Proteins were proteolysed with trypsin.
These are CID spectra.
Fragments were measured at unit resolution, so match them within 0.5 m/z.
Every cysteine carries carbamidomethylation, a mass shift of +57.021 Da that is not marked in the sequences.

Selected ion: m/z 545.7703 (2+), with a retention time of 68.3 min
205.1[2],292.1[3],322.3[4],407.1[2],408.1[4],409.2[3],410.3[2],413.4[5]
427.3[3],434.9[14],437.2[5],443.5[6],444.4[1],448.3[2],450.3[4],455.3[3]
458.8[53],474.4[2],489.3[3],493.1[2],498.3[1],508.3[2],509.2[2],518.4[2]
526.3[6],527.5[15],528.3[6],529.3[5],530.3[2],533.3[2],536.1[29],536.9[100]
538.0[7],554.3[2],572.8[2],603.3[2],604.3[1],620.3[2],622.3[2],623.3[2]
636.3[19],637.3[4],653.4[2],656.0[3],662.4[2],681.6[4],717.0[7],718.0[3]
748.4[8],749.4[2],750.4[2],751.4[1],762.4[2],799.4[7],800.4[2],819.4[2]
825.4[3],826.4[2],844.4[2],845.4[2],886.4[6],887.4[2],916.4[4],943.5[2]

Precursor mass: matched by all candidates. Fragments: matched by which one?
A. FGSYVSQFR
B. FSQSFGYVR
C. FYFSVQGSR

Best fit: A
The counts of b and y ions that match are 13 for A, 4 for B and 2 for C.

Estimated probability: 99%
Fragment assignments: b2 = 205.1, b3 = 292.1, y2 = 322.3, y7-H2O++ = 434.9, b4-H2O = 437.2, y3 = 450.3, b4 = 455.3, precursor-H2O++ = 536.9, b5 = 554.3, y5 = 636.3, y5 M+1 = 637.3, y6 = 799.4, y6 M+1 = 800.4, y7 = 886.4, y7 M+1 = 887.4, b8 = 916.4, y8 = 943.5